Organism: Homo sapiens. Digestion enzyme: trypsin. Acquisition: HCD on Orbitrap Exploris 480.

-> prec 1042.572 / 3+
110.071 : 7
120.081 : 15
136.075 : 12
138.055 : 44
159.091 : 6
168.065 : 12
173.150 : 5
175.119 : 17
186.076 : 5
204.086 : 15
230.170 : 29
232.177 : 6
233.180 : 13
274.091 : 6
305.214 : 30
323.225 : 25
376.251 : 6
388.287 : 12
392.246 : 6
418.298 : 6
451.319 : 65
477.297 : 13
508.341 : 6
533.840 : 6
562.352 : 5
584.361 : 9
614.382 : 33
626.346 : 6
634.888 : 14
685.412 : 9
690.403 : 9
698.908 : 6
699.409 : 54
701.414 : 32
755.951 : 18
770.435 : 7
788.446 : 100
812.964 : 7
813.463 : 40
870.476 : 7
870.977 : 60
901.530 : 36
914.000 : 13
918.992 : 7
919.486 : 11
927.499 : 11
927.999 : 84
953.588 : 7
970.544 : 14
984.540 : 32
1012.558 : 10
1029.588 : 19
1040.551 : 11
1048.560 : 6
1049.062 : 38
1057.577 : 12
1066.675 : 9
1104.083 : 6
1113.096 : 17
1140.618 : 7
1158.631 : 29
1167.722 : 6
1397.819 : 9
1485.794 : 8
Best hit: [TMTpro]-SK[TMTpro]ELTTEIDN[Deamidated]NIEQISSYK[TMTpro] (very likely, 85%); or [TMTpro]-SK[TMTpro]ELTTEIDNN[Deamidated]IEQISSYK[TMTpro] (long shot, 15%)
Positional isomers that this scan does not fully resolve.
Mods: a TMTpro tag on the N-terminus, a TMTpro tag on K2, deamidation on N10 and a TMTpro tag on K19
Cleavages seen: 17 of 18
Protein match: Keratin, type I cytoskeletal 10 (KRT10, P13645)
Location: 344-362
Matched peaks for the first candidate: immonium Y (136.075); intact tag (305.214); b1 (392.246); y1 (451.319); b3 2+ (477.297); b4 2+ (533.840); K[TMTpro]E internal (562.352); b5 2+ (584.361); y2 (614.382); b6 2+ (634.888); b7-H2O 2+ (690.403); b7 2+ (699.409); y3 (701.414); b8 2+ (755.951); y4-H2O (770.435); y4 (788.446); b9 2+ (813.463); b10 2+ (870.977); y5 (901.530); b11-H2O 2+ (918.992); b11-NH3 2+ (919.486); b11 2+ (927.999); b3 (953.588); b12 2+ (984.540); y6-NH3 (1012.558); y6 (1029.588); b13-NH3 2+ (1040.551); b13 2+ (1049.062); b4 (1066.675); b14-H2O 2+ (1104.083); b14 2+ (1113.096); y7-H2O (1140.618); y7 (1158.631); b5 (1167.722); b7 (1397.819)